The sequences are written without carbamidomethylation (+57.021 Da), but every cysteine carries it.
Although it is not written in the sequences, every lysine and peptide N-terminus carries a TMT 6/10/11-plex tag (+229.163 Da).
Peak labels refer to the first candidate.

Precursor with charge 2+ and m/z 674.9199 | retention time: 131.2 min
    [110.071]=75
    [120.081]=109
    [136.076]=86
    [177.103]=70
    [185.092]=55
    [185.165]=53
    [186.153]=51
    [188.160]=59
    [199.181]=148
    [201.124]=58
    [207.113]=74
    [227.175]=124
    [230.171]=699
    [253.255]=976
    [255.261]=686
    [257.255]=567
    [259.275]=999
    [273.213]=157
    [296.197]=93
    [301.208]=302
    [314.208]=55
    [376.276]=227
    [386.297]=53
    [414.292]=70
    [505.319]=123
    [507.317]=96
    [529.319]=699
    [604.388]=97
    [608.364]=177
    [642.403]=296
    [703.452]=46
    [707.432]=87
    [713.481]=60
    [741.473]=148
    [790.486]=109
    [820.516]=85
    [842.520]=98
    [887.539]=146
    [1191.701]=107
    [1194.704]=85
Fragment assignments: 376.276 -> y1, 507.317 -> y2, 608.364 -> y3, 707.432 -> y4, 820.516 -> y5, 301.208 -> b1, 414.292 -> b2, 529.319 -> b3, 642.403 -> b4, 741.473 -> b5, 842.520 -> b6, 273.213 -> a1, 386.297 -> a2, 713.481 -> a5, 296.197 -> internal LVT-H2O, 314.208 -> internal LVT, 230.171 -> whole tag
Ranked matches: {"ALDLVTMK": "99%"}
Modified residues: only the fixed ones | Share of listed intensity explained: 41% | Backbone bonds with an ion: 7 of 7 | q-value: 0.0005 | Taxon: Mytilus galloprovincialis | Order taken from the database: none

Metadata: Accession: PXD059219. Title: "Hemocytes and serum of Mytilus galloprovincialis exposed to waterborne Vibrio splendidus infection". Material from Mytilus galloprovincialis was analysed. Conditions of this sample: run type: fraction series; material: hemocytes; tmt mix: 5 control and 5 Vibrio splendidus infected pools; fraction: high pH fraction 6. Enzyme used for proteolysis: trypsin. The spectra were recorded on LTQ Orbitrap Elite.